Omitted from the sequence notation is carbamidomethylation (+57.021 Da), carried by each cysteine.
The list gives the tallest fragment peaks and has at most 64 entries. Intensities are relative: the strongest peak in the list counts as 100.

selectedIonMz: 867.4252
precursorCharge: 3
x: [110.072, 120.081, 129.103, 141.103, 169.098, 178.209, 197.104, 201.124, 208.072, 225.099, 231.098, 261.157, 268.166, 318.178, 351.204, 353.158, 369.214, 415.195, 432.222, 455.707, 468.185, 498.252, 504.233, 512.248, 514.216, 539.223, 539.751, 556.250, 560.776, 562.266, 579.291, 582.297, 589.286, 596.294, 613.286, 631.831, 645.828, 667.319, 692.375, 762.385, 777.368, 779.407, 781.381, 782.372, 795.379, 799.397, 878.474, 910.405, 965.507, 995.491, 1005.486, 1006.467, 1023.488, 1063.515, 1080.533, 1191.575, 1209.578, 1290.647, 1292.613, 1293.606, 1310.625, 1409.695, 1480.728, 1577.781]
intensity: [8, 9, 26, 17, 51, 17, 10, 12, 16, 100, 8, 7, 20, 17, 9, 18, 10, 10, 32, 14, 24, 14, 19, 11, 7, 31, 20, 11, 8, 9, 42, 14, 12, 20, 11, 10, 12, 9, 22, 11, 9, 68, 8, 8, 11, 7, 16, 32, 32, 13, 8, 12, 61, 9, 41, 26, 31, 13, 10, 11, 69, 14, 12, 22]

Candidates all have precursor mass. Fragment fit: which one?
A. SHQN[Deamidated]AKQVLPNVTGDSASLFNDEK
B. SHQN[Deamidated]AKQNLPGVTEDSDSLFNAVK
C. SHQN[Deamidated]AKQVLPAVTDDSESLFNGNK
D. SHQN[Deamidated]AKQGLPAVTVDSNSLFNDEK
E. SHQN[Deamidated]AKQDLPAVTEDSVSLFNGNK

Answer E: SHQN[Deamidated]AKQDLPAVTEDSVSLFNGNK. Matched b and y ions stand at 6 for A, 6 for B, 15 for C, 7 for D and 29 for E.

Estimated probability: 0.98
Ions assigned: 110.072 = imm H; 120.081 = imm F; 129.103 = y1-H2O+; 141.103 = PA-CO internal; 169.098 = PA internal; 197.104 = a2+; 201.124 = VT internal; 225.099 = b2+; 231.098 = TE internal; 261.157 = y2+; 268.166 = PAV internal; 318.178 = y3+; 353.158 = b3+; 369.214 = PAVT internal; 415.195 = y4-NH3+; 432.222 = y4+; 455.707 = b8++; 468.185 = b4+; 498.252 = PAVTE internal; 512.248 = b9++; 539.223 = b5+; 560.776 = b10++; 562.266 = y5-NH3+; 579.291 = y5+; 596.294 = b11++; 613.286 = PAVTED internal; 645.828 = b12++; 667.319 = b6+; 692.375 = y6+; 762.385 = y7-NH3+; 777.368 = b7-H2O+; 779.407 = y7+; 795.379 = b7+; 878.474 = y8+; 910.405 = b8+; 965.507 = y9+; 995.491 = a9+; 1005.486 = b9-H2O+; 1006.467 = b9-NH3+; 1023.488 = b9+; 1063.515 = y10-NH3+; 1080.533 = y10+; 1191.575 = b11+; 1209.578 = y11+; 1290.647 = b12+; 1292.613 = y12-H2O+; 1293.606 = y12-NH3+; 1310.625 = y12+; 1409.695 = y13+; 1480.728 = y14+; 1577.781 = y15+